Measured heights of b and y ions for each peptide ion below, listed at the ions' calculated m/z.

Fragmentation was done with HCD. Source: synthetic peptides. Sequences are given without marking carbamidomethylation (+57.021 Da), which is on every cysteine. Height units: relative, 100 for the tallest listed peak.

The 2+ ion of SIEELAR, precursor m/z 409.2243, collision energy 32
175.119 = 19 (y1),
201.123 = 13 (b2),
246.156 = 7 (y2),
330.166 = 1 (b3),
359.240 = 13 (y3),
488.283 = 20 (y4),
617.325 = 100 (y5),
730.409 = 1 (y6)

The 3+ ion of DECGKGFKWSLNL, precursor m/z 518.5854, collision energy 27
132.102 = 100 (y1),
245.077 = 53 (b2),
246.145 = 43 (y2),
405.107 = 18 (b3),
454.255 = 3 (y7(2+)),
554.748 = 8 (b9(2+)),
575.324 = 10 (y10(2+)),
598.264 = 12 (b10(2+)),
654.806 = 41 (b11(2+)),
655.340 = 64 (y11(2+)),
711.827 = 55 (b12(2+)),
794.314 = 23 (b7),
922.409 = 6 (b8)

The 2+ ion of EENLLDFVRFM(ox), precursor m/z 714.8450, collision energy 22
166.053 = 6 (y1),
259.092 = 9 (b2),
313.122 = 20 (y2),
373.135 = 21 (b3),
469.223 = 51 (y3),
472.239 = 1 (y7(2+)),
486.219 = 27 (b4),
528.781 = 1 (y8(2+)),
558.788 = 1 (b9(2+)),
568.291 = 25 (y4),
585.802 = 7 (y9(2+)),
599.304 = 19 (b5),
632.322 = 1 (b10(2+)),
650.324 = 1 (y10(2+)),
714.330 = 8 (b6),
715.360 = 82 (y5),
830.387 = 100 (y6),
861.399 = 5 (b7),
943.471 = 73 (y7),
960.467 = 7 (b8),
1056.555 = 10 (y8),
1116.568 = 11 (b9),
1170.598 = 10 (y9),
1263.637 = 3 (b10)

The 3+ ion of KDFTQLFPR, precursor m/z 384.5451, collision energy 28
136.589 = 6 (y2(2+)),
175.119 = 31 (y1),
210.124 = 6 (y3(2+)),
244.129 = 12 (b2),
266.666 = 1 (y4(2+)),
272.172 = 100 (y2),
310.656 = 1 (b5(2+)),
367.198 = 1 (b6(2+)),
391.198 = 14 (b3),
419.240 = 88 (y3),
492.245 = 12 (b4),
532.324 = 62 (y4),
620.304 = 25 (b5),
660.383 = 2 (y5),
733.388 = 13 (b6)